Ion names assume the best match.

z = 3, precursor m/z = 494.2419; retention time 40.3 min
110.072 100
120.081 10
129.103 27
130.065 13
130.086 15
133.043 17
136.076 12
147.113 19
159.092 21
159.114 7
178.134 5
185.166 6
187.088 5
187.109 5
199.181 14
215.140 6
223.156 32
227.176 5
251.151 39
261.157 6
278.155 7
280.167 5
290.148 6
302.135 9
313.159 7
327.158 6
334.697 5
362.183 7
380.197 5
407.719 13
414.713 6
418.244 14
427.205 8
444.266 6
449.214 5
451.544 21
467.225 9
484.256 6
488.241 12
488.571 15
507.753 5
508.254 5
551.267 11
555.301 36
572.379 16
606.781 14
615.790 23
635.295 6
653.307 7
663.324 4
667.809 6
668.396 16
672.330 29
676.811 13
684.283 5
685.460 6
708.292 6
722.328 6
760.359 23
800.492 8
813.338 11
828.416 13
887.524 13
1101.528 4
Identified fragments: y1 +K 147.113, y3 +RD 418.244, y4 +H 555.301, y4^2 278.155, y5^2 +I 334.697, y6 +C[Carbamidomethyl] 828.416, y6^2 414.713, y7^2 +W 507.753, y8 +S 1101.528, y8^2 551.267, y9^2 +E 615.790, y10^2 +L 672.330, b2 +HL 251.151, b3 +E 380.197, b4 +S 467.225, b5 +W 653.307, b5^2 327.158, b6 +C[Carbamidomethyl] 813.338, b10^2 667.809, y1-18 129.103, y1-17 130.086, y9-18^2 606.781, y10-18^2 663.324, b3-18 362.183, b4-18 449.214, b5-18 635.295, a2 223.156, parent-18^3 488.241, parent-17^3 488.571, immonium H 110.072, immonium C(cam) 133.043, immonium W 159.092, y7^2 iso1 508.254
Peptide: HLESWC[Carbamidomethyl]IHRDK
Confidence: very high
Modified residues: carbamidomethylation on C6
Monoisotopic mass: 1479.7041 Da
Error: -0.2 ppm
Backbone bonds with an ion: 9 of 10
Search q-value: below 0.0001
Protein: NADH dehydrogenase [ubiquinone] 1 beta subcomplex subunit 9 (Ndufb9, Q9CQJ8)
Location: 26-36
Protein's organism: Mus musculus
Neutral mass: 1479.704 Da

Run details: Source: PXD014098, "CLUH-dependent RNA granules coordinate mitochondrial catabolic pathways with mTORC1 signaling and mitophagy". The specimen is from Mus musculus. Proteins extracted in 4% SDS, acetone precipitated, reduced/alkylated, LysC/trypsin digested, SDB-RPS StageTip desalted; Easy nLC 1000 with 50 cm C18 column, 240 min gradient, Q Exactive Plus DDA top10 HCD; MaxQuant LFQ. enzyme=trypsin. Ion dissociation was performed by HCD.